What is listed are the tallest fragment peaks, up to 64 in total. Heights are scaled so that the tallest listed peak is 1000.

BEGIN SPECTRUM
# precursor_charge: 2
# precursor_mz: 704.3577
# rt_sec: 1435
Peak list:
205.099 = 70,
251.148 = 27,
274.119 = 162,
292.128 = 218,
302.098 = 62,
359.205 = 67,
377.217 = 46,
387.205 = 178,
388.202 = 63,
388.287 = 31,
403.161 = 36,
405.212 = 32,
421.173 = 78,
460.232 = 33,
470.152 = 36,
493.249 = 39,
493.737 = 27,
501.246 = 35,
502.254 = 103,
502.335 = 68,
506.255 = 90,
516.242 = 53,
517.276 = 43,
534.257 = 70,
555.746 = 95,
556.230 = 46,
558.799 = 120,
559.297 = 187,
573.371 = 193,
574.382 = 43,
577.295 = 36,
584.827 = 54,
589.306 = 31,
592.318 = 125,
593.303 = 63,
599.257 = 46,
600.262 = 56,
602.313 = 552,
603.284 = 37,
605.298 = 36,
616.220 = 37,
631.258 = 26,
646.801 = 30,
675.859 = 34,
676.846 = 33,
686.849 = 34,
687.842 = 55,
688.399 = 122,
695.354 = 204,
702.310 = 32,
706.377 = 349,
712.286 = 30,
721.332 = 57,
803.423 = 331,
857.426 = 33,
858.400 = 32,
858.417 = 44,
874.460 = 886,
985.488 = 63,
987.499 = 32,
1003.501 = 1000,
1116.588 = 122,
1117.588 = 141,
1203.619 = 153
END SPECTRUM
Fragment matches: y(3) +LKK = 388.29 | y(4) +N = 502.34 | y(5) +A = 573.37 | y(6) +D = 688.40 | y(7) +D = 803.42 | y(8) +A = 874.46 | y(9) +E = 1003.50 | y(9) 2+ = 502.25 | y(10) +I = 1116.59 | y(10) 2+ = 558.80 | y(11) +S = 1203.62 | y(11) 2+ = 602.31 | b(2) +GF = 205.10 | b(3) +S = 292.13 | b(4) +I = 405.21 | b(5) +E = 534.26 | b(6) +A = 605.30 | y(8)-NH3 = 857.43 | y(9)-H2O = 985.49 | y(9)-H2O 2+ = 493.25 | y(9)-NH3 2+ = 493.74 | y(11)-H2O 2+ = 593.30 | b(3)-H2O = 274.12 | b(4)-H2O = 387.21 | b(5)-H2O = 516.24 | b(7)-H2O = 702.31 | a(4) = 377.22 | a(6) = 577.30 | prec-H2O 2+ = 695.35 | int ADD = 302.10 | y(10) M+1 = 1117.59
Top hit: GFSIEADDANLKK
Assignment confidence: 99%
Formula: C61H98N16O22
Theoretical neutral mass: 1406.7042 Da
Mass error: -2.4 ppm
Bond coverage: 9 of 12
Observed mass: 1406.701 Da

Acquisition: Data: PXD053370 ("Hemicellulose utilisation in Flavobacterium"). The sample comes from Flavobacterium sp. F52. The sample: material: whole cells; medium: minimal A medium with glucose. Peptides were generated by digestion with trypsin. Spectra from Orbitrap Fusion.